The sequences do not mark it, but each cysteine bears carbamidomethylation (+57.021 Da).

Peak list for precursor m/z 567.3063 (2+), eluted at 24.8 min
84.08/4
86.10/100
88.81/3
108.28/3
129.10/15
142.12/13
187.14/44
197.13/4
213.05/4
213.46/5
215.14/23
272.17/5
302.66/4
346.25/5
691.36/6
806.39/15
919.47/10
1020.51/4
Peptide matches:
1) ITIDETDKAK: 99%
Elemental formula: C48H84N12O19 | Theoretical neutral mass: 1132.5976 Da | Precursor error: +0.4 ppm | Intensity explained: 85% | Bonds covered: 4 of 9 | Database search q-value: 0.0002 | Protein match: DNA-directed RNA polymerase subunit beta' (rpoC, A0A4Y3QLJ9) | Measured neutral mass: 1132.598 Da | Order not shown by the fragments: I1-T2, E5-D7, K8-K10
What each peak is:
84.08/4 <Imm-K-NH3>
86.10/100 <Imm-L/I>
88.81/3 <?>
108.28/3 <?>
129.10/15 <y1-H2O>
142.12/13 <?>
187.14/44 <a2>
197.13/4 <b2-H2O>
213.05/4 <?>
213.46/5 <?>
215.14/23 <b2>
272.17/5 <?>
302.66/4 <?>
346.25/5 <y3>
691.36/6 <y6>
806.39/15 <y7>
919.47/10 <y8>
1020.51/4 <?>

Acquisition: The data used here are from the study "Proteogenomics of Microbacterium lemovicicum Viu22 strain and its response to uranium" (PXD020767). The sample comes from Microbacterium sp. LEw-1055. Experimental condition: strain: Viu22. For digestion, trypsin was used. The instrument in this experiment was Q Exactive HF.